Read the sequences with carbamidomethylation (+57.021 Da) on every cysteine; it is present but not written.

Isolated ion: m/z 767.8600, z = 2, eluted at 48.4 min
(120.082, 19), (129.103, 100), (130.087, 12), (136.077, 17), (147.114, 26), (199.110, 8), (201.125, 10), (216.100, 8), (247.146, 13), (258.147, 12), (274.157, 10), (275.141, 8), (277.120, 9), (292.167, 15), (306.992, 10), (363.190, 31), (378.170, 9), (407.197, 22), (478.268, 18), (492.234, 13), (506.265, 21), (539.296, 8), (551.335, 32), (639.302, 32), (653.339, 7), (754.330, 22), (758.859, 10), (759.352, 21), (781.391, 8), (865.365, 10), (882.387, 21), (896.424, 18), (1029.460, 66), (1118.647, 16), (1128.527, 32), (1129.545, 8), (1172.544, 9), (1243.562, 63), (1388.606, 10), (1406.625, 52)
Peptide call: KYDVFQDFESEK
Probability correct: 0.99
Monoisotopic mass: 1533.6987 Da | Precursor error: +4.4 ppm | Cleavages seen: 10 of 11 | Protein match: Cytoplasmic dynein 2 light intermediate chain 1 (DYNC2LI1, Q8TCX1) | Protein positions: 187-198 | Species: Homo sapiens | Measured neutral mass: 1533.705 Da
Peak annotations:
120.082 F immonium
129.103 y1-H2O
130.087 y1-NH3
136.077 Y immonium
147.114 y1
247.146 internal-VF
258.147 y2-H2O
274.157 b2-H2O
275.141 b2-NH3
277.120 internal-FE
292.167 b2
363.190 y3
378.170 internal-YDV
407.197 b3
478.268 a4
492.234 y4
506.265 b4
639.302 y5
653.339 b5
754.330 y6
758.859 precursor-H2O++
759.352 precursor-NH3++
781.391 b6
865.365 y7-NH3
882.387 y7
896.424 b7
1029.460 y8
1128.527 y9
1172.544 b9
1243.562 y10
1388.606 b11
1406.625 y11

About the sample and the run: organism=Homo sapiens. The spectra were recorded with HCD fragmentation.